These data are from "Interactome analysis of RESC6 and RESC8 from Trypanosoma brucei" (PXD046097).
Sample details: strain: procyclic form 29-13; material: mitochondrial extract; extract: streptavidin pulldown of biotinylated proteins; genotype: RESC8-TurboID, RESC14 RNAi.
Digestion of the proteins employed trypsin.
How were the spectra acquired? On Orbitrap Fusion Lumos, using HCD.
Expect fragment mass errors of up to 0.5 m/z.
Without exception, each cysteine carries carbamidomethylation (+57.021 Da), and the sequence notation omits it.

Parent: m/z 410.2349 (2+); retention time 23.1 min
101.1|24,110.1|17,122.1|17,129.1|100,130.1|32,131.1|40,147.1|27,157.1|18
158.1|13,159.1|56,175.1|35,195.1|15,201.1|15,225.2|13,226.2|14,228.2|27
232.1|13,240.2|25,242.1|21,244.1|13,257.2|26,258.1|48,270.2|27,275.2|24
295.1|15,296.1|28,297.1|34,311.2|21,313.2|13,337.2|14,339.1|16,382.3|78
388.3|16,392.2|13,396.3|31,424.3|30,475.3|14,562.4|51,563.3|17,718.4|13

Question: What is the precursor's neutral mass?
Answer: Neutral mass = 2 × (m/z − 1.00728) = 818.455 Da.

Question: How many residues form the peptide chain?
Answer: Number of residues: 8.

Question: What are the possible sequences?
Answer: TGVSSLQK
Match probability: 0.99
Competing matches: n/a

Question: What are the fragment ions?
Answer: y1-H2O 129.1 | b2 159.1 | y5 562.4 | b3 258.1 | a2 131.1 | y1 147.1 | y2-H2O 257.2 | b3-H2O 240.2 | y2 275.2 | y5 iso1 563.3 | y3 388.3 | y4 475.3 | y7 718.4

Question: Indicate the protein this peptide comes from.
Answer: Flagellar protofilament ribbon protein, putative (Tb08.4A8.250, Q57UY7), residues 144 to 151.

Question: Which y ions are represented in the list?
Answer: y1, y2, y3, y4, y5 and y7.

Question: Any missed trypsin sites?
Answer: None present.

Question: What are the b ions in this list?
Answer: b2 and b3.